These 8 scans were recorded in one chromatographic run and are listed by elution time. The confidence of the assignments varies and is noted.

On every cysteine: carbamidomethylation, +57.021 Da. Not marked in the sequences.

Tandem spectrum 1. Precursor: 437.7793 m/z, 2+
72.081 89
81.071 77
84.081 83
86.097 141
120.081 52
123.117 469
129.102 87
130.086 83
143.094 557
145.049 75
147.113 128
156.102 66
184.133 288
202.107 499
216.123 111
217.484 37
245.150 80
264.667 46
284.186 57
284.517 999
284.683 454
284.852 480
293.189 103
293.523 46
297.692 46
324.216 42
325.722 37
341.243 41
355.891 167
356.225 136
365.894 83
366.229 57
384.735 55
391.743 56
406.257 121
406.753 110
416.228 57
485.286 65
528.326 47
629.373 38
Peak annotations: none
ID: unidentified

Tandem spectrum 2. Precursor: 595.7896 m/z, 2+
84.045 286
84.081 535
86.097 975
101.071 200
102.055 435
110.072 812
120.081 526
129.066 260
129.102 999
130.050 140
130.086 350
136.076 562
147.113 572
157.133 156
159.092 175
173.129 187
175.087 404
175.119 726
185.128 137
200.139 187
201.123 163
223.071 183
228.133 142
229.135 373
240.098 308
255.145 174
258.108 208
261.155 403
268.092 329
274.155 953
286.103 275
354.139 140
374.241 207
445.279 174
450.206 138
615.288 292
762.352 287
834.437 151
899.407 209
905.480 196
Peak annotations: {"y1": 147.11, "y2": 261.16, "y3": 374.24, "y4": 445.28, "y7": 834.44, "y8": 905.48, "b2": 286.10, "y1-H2O": 129.10, "y1-NH3": 130.09, "b2-H2O": 268.09, "a1": 129.07, "a2": 258.11, "imm(E-H2O)": 84.05, "imm(K-NH3)": 84.08, "imm(L/I)": 86.10, "imm(E)": 102.06}
ID: (+42.01)-NEAEM(+15.99)LAINK
Chance of being right: 80%

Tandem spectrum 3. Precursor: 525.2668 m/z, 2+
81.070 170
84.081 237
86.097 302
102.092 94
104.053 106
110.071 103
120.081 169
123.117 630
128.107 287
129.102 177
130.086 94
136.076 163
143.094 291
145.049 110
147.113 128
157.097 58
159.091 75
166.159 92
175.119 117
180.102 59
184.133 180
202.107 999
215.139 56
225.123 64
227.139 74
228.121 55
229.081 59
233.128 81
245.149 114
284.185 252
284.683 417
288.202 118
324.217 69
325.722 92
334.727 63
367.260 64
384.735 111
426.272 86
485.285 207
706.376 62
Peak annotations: none
ID: no reliable match

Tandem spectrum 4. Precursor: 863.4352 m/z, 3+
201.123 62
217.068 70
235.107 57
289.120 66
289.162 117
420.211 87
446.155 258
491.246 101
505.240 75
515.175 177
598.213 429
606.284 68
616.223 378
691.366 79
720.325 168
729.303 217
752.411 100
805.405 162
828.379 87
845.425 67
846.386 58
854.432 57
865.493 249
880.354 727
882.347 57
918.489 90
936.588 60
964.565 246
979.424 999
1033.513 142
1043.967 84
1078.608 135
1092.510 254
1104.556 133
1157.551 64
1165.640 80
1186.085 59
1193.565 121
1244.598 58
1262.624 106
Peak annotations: {"y4": 420.21, "y5": 491.25, "y7": 691.37, "y8": 805.41, "y9": 918.49, "y10": 1033.51, "y11": 1104.56, "y13": 1262.62, "b6": 752.41, "b7": 865.49, "b8": 964.57, "b9": 1078.61, "b10": 1165.64}
ID: RLFTFSLVNSCGTADINSLATDGK as its M+1 isotope
Chance of being right: 99%
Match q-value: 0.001

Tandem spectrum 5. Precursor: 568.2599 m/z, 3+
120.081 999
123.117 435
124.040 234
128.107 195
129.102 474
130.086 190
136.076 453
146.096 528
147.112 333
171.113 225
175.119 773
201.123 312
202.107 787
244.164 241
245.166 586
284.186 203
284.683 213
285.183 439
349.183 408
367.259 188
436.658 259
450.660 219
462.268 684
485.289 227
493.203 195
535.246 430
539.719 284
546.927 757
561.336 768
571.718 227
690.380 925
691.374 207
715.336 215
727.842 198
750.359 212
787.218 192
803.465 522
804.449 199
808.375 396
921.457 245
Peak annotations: {"y1": 175.12, "y3": 349.18, "y4": 462.27, "y5": 561.34, "y6": 690.38, "y7": 803.47, "b8": 787.22, "y9-H2O 2+": 485.29, "p-CH4SO 3+": 546.93}
ID: GM(+15.99)GTDEAAIIEVLSSR with a calcium ion in place of two protons (+37.947 Da) (unlocalised)
Chance of being right: 40%

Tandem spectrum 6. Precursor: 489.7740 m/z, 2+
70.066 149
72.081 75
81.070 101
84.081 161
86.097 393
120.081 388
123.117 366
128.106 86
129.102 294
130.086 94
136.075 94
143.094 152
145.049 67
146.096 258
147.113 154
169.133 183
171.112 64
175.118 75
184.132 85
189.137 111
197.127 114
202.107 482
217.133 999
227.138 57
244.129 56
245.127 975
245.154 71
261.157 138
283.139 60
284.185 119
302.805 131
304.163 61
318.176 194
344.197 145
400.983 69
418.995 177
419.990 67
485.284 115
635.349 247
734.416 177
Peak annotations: {"y1": 147.11, "y2": 261.16, "y3": 318.18, "y6": 635.35, "y7": 734.42, "b2": 245.13, "b3": 344.20, "y1-H2O": 129.10, "y1-NH3": 130.09, "y2-NH3": 244.13, "a1": 146.10, "a2": 217.13, "int AV": 171.11, "int VFG": 304.16, "imm(V)": 72.08, "imm(K-NH3)": 84.08, "imm(L/I)": 86.10, "imm(F)": 120.08}
ID: (+26.02)-FAVFGLGNK
Chance of being right: 85%
Error: -0.0 ppm | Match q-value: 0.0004

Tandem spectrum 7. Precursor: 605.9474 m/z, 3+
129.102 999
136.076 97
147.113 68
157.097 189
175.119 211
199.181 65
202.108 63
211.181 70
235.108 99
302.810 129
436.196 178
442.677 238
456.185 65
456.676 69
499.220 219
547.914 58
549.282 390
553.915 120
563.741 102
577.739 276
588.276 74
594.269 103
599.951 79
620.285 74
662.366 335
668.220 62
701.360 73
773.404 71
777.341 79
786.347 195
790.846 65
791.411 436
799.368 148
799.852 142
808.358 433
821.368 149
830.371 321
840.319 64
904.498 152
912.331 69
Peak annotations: {"y1": 175.12, "y3": 436.20, "y4": 549.28, "y5": 662.37, "y6": 791.41, "y7": 904.50, "y14 2+": 830.37, "y14 3+": 553.92, "b2": 157.10, "b7": 668.22, "y6-H2O": 773.40, "y14-H2O 2+": 821.37, "a2": 129.10, "p-H2O 3+": 599.95}
ID: GVGTDEAMLIEILCTR plus a calcium ion in place of two protons (+37.947 Da), site not determined
Chance of being right: 90%

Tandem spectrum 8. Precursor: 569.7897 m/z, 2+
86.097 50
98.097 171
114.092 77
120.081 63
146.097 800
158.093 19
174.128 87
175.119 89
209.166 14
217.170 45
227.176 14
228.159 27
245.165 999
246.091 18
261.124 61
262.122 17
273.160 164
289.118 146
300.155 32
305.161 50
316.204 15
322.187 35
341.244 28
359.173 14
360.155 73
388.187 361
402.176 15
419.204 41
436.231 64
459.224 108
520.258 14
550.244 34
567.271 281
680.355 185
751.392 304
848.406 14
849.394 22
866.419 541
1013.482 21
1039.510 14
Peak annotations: {"y1": 175.12, "y2": 322.19, "y3": 436.23, "y4": 567.27, "y5": 680.36, "y6": 751.39, "y7": 866.42, "y8": 1013.48, "b2": 273.16, "b3": 388.19, "b4": 459.22, "y1-NH3": 158.09, "y2-NH3": 305.16, "y3-NH3": 419.20, "y4-NH3": 550.24, "y7-H2O": 848.41, "y7-NH3": 849.39, "a1": 98.10, "a2": 245.17, "int MN": 246.09, "int DAI": 300.16, "int IMN": 359.17, "imm(L/I)": 86.10, "imm(F)": 120.08}
ID: (+26.02)-VFDAIMNFR
Chance of being right: 80%

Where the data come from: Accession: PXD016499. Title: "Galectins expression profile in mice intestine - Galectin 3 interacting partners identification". The sample was prepared from Mus musculus. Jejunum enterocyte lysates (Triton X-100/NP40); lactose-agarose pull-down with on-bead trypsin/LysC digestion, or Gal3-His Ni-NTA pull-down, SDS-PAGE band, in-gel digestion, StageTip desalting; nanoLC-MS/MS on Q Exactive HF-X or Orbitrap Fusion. Experimental condition: strain: C57BL/6; material: jejunum enterocytes. Digested with trypsin. Fragmentation: HCD.